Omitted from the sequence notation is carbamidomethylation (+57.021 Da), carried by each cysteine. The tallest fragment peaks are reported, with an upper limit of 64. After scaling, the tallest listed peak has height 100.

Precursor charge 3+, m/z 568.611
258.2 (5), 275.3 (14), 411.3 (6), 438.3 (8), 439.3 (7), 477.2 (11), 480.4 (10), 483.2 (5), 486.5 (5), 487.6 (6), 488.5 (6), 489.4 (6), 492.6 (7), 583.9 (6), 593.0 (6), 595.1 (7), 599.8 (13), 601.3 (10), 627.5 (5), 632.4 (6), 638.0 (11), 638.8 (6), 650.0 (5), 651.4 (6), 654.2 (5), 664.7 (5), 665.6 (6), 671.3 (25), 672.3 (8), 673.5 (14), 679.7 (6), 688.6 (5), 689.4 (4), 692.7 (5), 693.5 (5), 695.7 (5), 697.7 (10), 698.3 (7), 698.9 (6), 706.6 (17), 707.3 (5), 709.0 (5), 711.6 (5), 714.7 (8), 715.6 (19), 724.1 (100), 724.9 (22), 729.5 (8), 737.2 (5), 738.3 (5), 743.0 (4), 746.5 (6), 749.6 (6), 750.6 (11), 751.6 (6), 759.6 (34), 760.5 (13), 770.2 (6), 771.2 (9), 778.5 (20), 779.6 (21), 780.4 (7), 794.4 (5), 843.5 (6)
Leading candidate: WATWEHFNELDKK, 99%
Modified residues: none | Calculated monoisotopic mass: 1702.8104 Da | Backbone bonds with an ion: 8 of 12 | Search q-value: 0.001 | Taxon: Bdellovibrio bacteriovorus | Observed mass: 1702.811 Da
Fragment matches: [(275.3, "y_2"), (438.3, "y_7-H2O²⁺"), (601.3, "b_9²⁺"), (632.4, "y_5"), (673.5, "y_10²⁺"), (715.6, "b_11²⁺"), (724.1, "y_11²⁺"), (746.5, "y_6"), (759.6, "y_12²⁺"), (779.6, "b_12²⁺")]

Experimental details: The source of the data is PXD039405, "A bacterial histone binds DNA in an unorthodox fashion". Sample conditions: organism: Bdellovibrio bacteriovorus; material: cells; extract: sucrose gradient top fraction (soluble cytosolic proteins); method: LTQ Orbitrap Velos, CID, 120 min stepped gradient. Protease for the digest: trypsin. Fragmentation was carried out by CID. Fragment tolerance: 0.5 m/z.